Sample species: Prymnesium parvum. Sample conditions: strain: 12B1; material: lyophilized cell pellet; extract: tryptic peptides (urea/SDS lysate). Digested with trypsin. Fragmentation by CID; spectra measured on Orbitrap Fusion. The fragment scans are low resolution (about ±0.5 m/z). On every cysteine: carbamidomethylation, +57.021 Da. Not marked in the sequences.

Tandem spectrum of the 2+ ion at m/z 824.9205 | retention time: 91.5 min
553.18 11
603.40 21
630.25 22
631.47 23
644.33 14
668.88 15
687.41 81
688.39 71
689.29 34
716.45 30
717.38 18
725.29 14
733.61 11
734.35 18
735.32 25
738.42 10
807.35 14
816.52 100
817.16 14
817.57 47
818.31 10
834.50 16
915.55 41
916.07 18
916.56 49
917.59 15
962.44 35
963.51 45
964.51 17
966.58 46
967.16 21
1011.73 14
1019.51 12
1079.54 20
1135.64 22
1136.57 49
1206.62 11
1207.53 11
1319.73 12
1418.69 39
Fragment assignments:
* 630.25 = y6
* 687.41 = y7
* 816.52 = y8
* 915.55 = y9
* 1135.64 = y11
* 1206.62 = y12
* 725.29 = y14(2+)
* 734.35 = b7
* 962.44 = b9
* 1019.51 = b10
* 553.18 = b6-18
* 716.45 = b7-18
* 717.38 = b7-18 M+1
Peptide: SLLEAGYVEGPMAVGR
ID confidence: 0.90
Alternatives: none
Mods: none
Error: -1.6 ppm
Bond coverage: 7 of 15
Stretches of unproven order: S1-L2, L3-E4, G6-Y7, P11-R16